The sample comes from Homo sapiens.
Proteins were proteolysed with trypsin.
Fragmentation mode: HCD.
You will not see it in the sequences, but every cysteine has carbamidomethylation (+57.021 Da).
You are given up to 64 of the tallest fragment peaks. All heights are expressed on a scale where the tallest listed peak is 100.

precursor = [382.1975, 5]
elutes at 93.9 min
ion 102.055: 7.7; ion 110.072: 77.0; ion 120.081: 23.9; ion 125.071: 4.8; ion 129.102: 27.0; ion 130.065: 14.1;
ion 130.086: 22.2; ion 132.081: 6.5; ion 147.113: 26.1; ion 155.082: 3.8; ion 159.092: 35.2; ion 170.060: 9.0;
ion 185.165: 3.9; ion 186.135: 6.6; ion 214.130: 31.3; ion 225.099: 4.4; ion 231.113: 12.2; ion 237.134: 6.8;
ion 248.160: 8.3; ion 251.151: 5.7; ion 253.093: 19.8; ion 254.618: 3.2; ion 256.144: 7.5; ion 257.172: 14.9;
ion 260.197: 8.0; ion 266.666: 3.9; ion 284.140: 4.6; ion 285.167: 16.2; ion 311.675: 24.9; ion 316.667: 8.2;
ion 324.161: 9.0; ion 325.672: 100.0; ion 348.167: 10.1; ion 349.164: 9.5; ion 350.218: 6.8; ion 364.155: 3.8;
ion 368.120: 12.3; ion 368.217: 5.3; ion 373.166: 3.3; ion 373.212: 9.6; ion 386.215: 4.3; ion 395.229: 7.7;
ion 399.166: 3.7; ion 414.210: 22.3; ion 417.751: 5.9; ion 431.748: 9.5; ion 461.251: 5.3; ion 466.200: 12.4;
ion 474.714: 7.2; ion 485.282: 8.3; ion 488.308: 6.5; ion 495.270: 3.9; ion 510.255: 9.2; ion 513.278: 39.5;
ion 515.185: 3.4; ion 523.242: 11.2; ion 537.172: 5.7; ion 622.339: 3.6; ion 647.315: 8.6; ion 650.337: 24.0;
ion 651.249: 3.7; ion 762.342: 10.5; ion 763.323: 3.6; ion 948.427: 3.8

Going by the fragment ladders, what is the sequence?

At charge 5+, a precursor m/z of 382.1975 gives a neutral mass of 1905.951 Da.

The y ladder begins at 19.018 (water plus a proton) and is read from the C-terminus:
y1 147.113: +128.095 = K
y2 248.160: +101.047 = T
y3 395.229: +147.069 = F
y4 510.255: +115.026 = D
y5 647.315: +137.060 = H
y6 762.342: +115.027 = perhaps D
y7 948.427: +186.085 = W
The gap from the last y ion to the whole peptide (MH+) is 958.53, which corresponds to an unresolved gap

b series, N-terminal residue first, counted from a proton (1.007):
b2 214.130: +213.123 = tentatively G + R, or N + V, order unknown
b3 285.167: +71.037 = A
b4 414.210: +129.043 = E
b5 513.278: +99.068 = V
b6 650.337: +137.059 = H

The complement of y 948.427 lies 309.20 from b 650.337: an unresolved gap

From these steps alone: [213.123]AEVH[309.20]W[115.027]HDFTK.

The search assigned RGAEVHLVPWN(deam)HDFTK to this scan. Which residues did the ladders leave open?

RG accounts for the 213.123 gap (calc. 213.123).
LVP accounts for the 309.20 gap (calc. 309.205).
N(deam) accounts for the 115.027 gap (calc. 115.027).
Total: 1905.949 Da calculated, 1905.951 Da from the precursor.

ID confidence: 99%
Assigned peaks:
y(1)	147.113
y(2)	248.160
y(3)	395.229
y(4)	510.255
y(5)	647.315
y(5)(2+)	324.161
y(6)	762.342
y(7)	948.427
y(7)(2+)	474.714
y(8)(2+)	523.242
y(8)(3+)	349.164
b(2)	214.130
b(3)	285.167
b(4)	414.210
b(5)	513.278
b(6)	650.337
b(6)(2+)	325.672
b(8)(2+)	431.748
y(1)-H2O	129.102
y(1)-NH3	130.086
y(7)-NH3(2+)	466.200
b(5)-H2O	495.270
b(6)-H2O(2+)	316.667
b(7)-H2O(2+)	373.212
a(2)	186.135
a(3)	257.172
a(4)	386.215
a(5)	485.282
a(6)	622.339
int(N(deam)H-CO)	225.099
int(VH)	237.134
int(HL)	251.151
int(N(deam)H)	253.093
int(PW-CO)	256.144
int(PW)	284.140
int(VHL)	350.218
int(N(deam)HD)	368.120
int(PWN(deam))	399.166
int(N(deam)HDF)	515.185
int(PWN(deam)HD)	651.249
imm E	102.055
imm H	110.072
imm F	120.081
imm W	159.092